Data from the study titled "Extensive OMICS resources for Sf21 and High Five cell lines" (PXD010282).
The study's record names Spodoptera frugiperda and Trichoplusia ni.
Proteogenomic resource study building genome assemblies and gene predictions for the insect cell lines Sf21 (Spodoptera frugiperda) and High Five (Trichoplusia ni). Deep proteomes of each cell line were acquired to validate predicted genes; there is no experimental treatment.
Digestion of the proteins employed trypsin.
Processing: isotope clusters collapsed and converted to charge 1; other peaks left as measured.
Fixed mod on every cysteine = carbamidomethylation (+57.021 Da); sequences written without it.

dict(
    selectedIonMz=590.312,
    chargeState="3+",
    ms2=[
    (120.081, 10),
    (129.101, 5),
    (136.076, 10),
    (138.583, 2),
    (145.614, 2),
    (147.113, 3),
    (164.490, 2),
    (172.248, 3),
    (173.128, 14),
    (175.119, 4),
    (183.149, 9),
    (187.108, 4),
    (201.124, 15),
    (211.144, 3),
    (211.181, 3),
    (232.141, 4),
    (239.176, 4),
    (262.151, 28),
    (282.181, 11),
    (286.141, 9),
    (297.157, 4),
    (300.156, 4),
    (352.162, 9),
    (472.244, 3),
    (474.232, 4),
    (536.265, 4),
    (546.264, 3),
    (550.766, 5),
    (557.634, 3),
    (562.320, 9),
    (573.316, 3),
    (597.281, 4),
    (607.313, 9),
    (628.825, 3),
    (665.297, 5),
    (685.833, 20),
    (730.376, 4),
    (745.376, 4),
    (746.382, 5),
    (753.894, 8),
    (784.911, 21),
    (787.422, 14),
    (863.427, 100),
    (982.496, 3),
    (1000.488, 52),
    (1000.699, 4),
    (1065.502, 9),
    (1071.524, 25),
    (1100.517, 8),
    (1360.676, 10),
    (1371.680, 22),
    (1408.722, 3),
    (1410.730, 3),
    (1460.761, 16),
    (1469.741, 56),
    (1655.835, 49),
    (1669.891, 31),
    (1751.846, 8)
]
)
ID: ISVVDALAHPYLEEGR (secure, 99%)
Mods: none | Share of listed intensity explained: 58% | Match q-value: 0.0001 | Precursor neutral mass: 1767.914 Da | Residues the ladder does not order: D5-L7, P10-E14
What each peak is:
ion	m/z
y1	175.119
y2	232.141
y7	863.427
y8	1000.488
y9	1071.524
y9++	536.265
y12++	685.833
y13	1469.741
y14++	784.911
y15	1655.835
b2	201.124
b3-H2O	282.181
a2	173.128
int. SV	187.108
int. VDA	286.141
int. DAL	300.156
imm(Y)	136.076